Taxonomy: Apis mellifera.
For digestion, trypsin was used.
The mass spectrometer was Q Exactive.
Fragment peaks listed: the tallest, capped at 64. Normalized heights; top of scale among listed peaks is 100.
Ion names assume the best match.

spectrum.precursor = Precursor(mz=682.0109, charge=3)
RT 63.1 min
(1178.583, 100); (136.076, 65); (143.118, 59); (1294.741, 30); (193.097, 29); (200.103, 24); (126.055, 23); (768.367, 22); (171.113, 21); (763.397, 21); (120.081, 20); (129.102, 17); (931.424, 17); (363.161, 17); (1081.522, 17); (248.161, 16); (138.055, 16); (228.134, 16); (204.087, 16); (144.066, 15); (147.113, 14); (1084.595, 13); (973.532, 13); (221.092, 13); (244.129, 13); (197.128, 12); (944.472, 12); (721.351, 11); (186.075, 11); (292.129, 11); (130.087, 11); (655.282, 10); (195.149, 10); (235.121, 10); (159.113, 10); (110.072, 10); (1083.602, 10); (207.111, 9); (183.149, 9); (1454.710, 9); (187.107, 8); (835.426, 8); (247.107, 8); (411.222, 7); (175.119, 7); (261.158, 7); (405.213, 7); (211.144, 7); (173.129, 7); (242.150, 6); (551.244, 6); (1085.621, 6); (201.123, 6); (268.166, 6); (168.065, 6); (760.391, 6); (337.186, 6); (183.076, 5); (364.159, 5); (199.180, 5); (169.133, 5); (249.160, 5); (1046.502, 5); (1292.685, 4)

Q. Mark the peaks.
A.
m/z 110.072: immonium H
m/z 129.102: y1-H2O
m/z 130.087: y1-NH3
m/z 136.076: immonium Y
m/z 143.118: a2
m/z 147.113: y1
m/z 171.113: b2
m/z 228.134: b3
m/z 248.161: y2
m/z 292.129: int(GYA)
m/z 364.159: int(PHE)
m/z 405.213: int(QYL)
m/z 411.222: y3
m/z 655.282: int(PHEQY)
m/z 768.367: int(PHEQYL)
m/z 944.472: y7
m/z 1081.522: y8
m/z 1178.583: y9

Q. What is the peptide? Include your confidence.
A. GLGYAQYLPHEQYLYTK - 0.99

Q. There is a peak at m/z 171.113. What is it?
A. For m/z 171.113, the assignment is b2: the first 2 residues (GL), charge 1+.

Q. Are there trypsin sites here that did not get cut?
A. None.

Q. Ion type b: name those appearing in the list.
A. b2 and b3.